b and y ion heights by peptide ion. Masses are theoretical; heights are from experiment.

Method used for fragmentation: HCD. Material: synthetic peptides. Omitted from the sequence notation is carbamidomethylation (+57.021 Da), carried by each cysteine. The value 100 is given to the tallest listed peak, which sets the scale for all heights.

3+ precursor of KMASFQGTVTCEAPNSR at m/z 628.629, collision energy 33
175.119 <9%> (y1)
237.127 <21%> (y4(2+))
260.143 <3%> (b2)
262.151 <5%> (y2)
272.646 <3%> (y5(2+))
331.180 <5%> (b3)
347.173 <4%> (b6(2+))
375.684 <2%> (b7(2+))
376.194 <7%> (y3)
417.182 <14%> (y7(2+))
418.212 <4%> (b4)
426.208 <5%> (b8(2+))
467.706 <8%> (y8(2+))
473.247 <100%> (y4)
526.266 <9%> (b10(2+))
544.284 <72%> (y5)
565.280 <11%> (b5)
673.326 <60%> (y6)
693.339 <10%> (b6)
706.321 <1%> (b13(2+))
750.360 <10%> (b7)
833.357 <69%> (y7)
851.408 <21%> (b8)
934.405 <67%> (y8)
950.476 <20%> (b9)
1033.473 <13%> (y9)
1051.524 <7%> (b10)
1134.521 <1%> (y10)
1191.542 <4%> (y11)

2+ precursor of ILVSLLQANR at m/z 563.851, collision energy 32
175.119 <5%> (y1)
227.175 <89%> (b2)
289.162 <5%> (y2)
326.244 <6%> (b3)
357.716 <1%> (y6(2+))
360.199 <12%> (y3)
413.276 <7%> (b4)
450.767 <1%> (y8(2+))
488.258 <30%> (y4)
526.360 <3%> (b5)
601.342 <49%> (y5)
714.426 <21%> (y6)
801.458 <97%> (y7)
900.526 <100%> (y8)
1013.610 <12%> (y9)

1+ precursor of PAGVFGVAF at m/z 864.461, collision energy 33
166.086 <6%> (y1)
169.097 <18%> (b2)
226.119 <67%> (b3)
237.123 <16%> (y2)
325.187 <100%> (b4)
472.255 <32%> (b5)
529.277 <69%> (b6)
540.282 <8%> (y5)
628.345 <53%> (b7)
699.382 <26%> (b8)

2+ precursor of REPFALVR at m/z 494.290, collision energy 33
175.119 <100%> (y1)
274.187 <5%> (y2)
286.151 <31%> (b2)
301.158 <3%> (b5(2+))
351.719 <9%> (y6(2+))
357.700 <1%> (b6(2+))
383.204 <1%> (b3)
387.271 <3%> (y3)
458.309 <8%> (y4)
530.272 <9%> (b4)
601.309 <47%> (b5)
605.377 <7%> (y5)
702.430 <95%> (y6)
714.393 <60%> (b6)
813.462 <36%> (b7)
831.472 <31%> (y7)

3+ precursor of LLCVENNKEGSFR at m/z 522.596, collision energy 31
175.119 <5%> (y1)
227.175 <14%> (b2)
322.187 <2%> (y2)
387.206 <5%> (b3)
409.219 <2%> (y3)
419.214 <1%> (y7(2+))
466.241 <17%> (y4)
476.236 <6%> (y8(2+))
540.757 <15%> (y9(2+))
590.291 <25%> (y10(2+))
595.283 <16%> (y5)
670.307 <100%> (y11(2+))
723.378 <5%> (y6)
726.849 <22%> (y12(2+))
837.421 <5%> (y7)
951.464 <7%> (y8)
1080.507 <10%> (y9)
1179.575 <1%> (y10)

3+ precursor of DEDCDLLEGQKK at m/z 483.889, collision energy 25
147.113 <1%> (y1)
230.648 <1%> (y4(2+))
245.077 <14%> (b2)
295.169 <2%> (y5(2+))
351.711 <5%> (y6(2+))
360.104 <2%> (b3)
408.253 <6%> (y7(2+))
460.288 <6%> (y4)
465.766 <7%> (y8(2+))
545.782 <25%> (y9(2+))
589.330 <12%> (y5)
603.295 <100%> (y10(2+))
635.161 <3%> (b5)
667.816 <5%> (y11(2+))
702.414 <7%> (y6)
748.245 <3%> (b6)
815.499 <3%> (y7)
930.525 <4%> (y8)

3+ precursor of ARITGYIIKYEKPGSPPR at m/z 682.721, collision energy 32
175.119 <4%> (y1)
228.146 <2%> (b2)
272.172 <1%> (y2)
305.669 <4%> (y6(2+))
369.224 <6%> (y3)
369.716 <7%> (y7(2+))
456.257 <2%> (y4)
499.299 <1%> (b5)
513.278 <7%> (y5)
515.769 <6%> (y9(2+))
579.817 <7%> (y10(2+))
590.348 <11%> (b10(2+))
610.331 <100%> (y6)
636.359 <2%> (y11(2+))
654.869 <12%> (b11(2+))
662.362 <15%> (b6)
718.917 <17%> (b12(2+))
738.426 <15%> (y7)
767.443 <2%> (b13(2+))
775.446 <28%> (b7)
839.470 <2%> (b15(2+))
867.468 <14%> (y8)
888.530 <27%> (b8)
910.009 <1%> (y16(2+))
1016.625 <12%> (b9)
1030.532 <17%> (y9)
1158.627 <6%> (y10)
1179.688 <2%> (b10)
1271.711 <1%> (y11)
1308.731 <3%> (b11)

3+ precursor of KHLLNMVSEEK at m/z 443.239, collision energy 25
147.113 <10%> (y1)
246.619 <4%> (y4(2+))
246.668 <1%> (b4(2+))
266.161 <4%> (b2)
276.155 <18%> (y2)
296.153 <4%> (y5(2+))
303.690 <4%> (b5(2+))
361.673 <3%> (y6(2+))
369.210 <16%> (b6(2+))
379.245 <7%> (b3)
405.198 <4%> (y3)
418.695 <2%> (y7(2+))
418.744 <5%> (b7(2+))
462.260 <1%> (b8(2+))
492.230 <100%> (y4)
492.329 <7%> (b4)
526.781 <2%> (b9(2+))
591.298 <47%> (y5)
600.308 <1%> (y10(2+))
606.372 <10%> (b5)
722.339 <14%> (y6)
737.413 <24%> (b6)
836.382 <7%> (y7)
836.481 <2%> (b7)
923.513 <1%> (b8)

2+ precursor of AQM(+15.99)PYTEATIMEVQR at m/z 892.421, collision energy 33
175.119 <13%> (y1)
200.103 <47%> (b2)
303.178 <5%> (y2)
347.138 <30%> (b3)
402.246 <8%> (y3)
531.289 <6%> (y4)
662.329 <16%> (y5)
719.356 <5%> (y12(2+))
775.413 <10%> (y6)
792.873 <5%> (y13(2+))
876.461 <20%> (y7)
947.498 <24%> (y8)
1076.541 <20%> (y9)
1177.588 <28%> (y10)
1340.651 <10%> (y11)
1437.704 <100%> (y12)
1584.740 <3%> (y13)

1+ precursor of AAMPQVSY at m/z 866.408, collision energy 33
143.081 <3%> (b2)
182.081 <8%> (y1)
269.113 <16%> (y2)
274.122 <12%> (b3)
368.182 <17%> (y3)
371.175 <6%> (b4)
496.240 <8%> (y4)
499.233 <19%> (b5)
593.293 <100%> (y5)
598.302 <15%> (b6)
724.333 <9%> (y6)

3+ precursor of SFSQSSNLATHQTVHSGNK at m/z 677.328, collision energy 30
147.113 <2%> (y1)
235.108 <29%> (b2)
318.177 <2%> (y3)
322.140 <6%> (b3)
405.209 <8%> (y4)
504.254 <2%> (y9(2+))
537.230 <2%> (b5)
542.268 <10%> (y5)
554.778 <2%> (y10(2+))
590.297 <6%> (y11(2+))
641.337 <2%> (y6)
646.839 <2%> (y12(2+))
703.860 <6%> (y13(2+))
742.384 <5%> (y7)
747.376 <27%> (y14(2+))
790.892 <80%> (y15(2+))
854.922 <17%> (y16(2+))
870.443 <6%> (y8)
898.438 <100%> (y17(2+))
1007.502 <7%> (y9)
1108.549 <9%> (y10)
1179.587 <5%> (y11)

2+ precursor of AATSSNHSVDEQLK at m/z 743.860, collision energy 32
143.081 <29%> (b2)
147.113 <56%> (y1)
244.129 <22%> (b3)
260.197 <55%> (y2)
331.161 <2%> (b4)
388.255 <15%> (y3)
478.246 <10%> (y8(2+))
485.715 <4%> (b10(2+))
517.298 <42%> (y4)
532.236 <10%> (b6)
535.267 <10%> (y9(2+))
550.236 <13%> (b11(2+))
578.783 <17%> (y10(2+))
614.265 <14%> (b12(2+))
622.299 <44%> (y11(2+))
632.325 <29%> (y5)
669.295 <29%> (b7)
672.823 <100%> (y12(2+))
708.342 <31%> (y13(2+))
731.393 <25%> (y6)
756.327 <20%> (b8)
818.425 <83%> (y7)
855.396 <20%> (b9)
955.484 <50%> (y8)
970.422 <48%> (b10)
1069.527 <27%> (y9)
1099.465 <47%> (b11)
1156.559 <29%> (y10)
1227.524 <65%> (b12)
1243.591 <31%> (y11)
1340.608 <20%> (b13)
1344.639 <12%> (y12)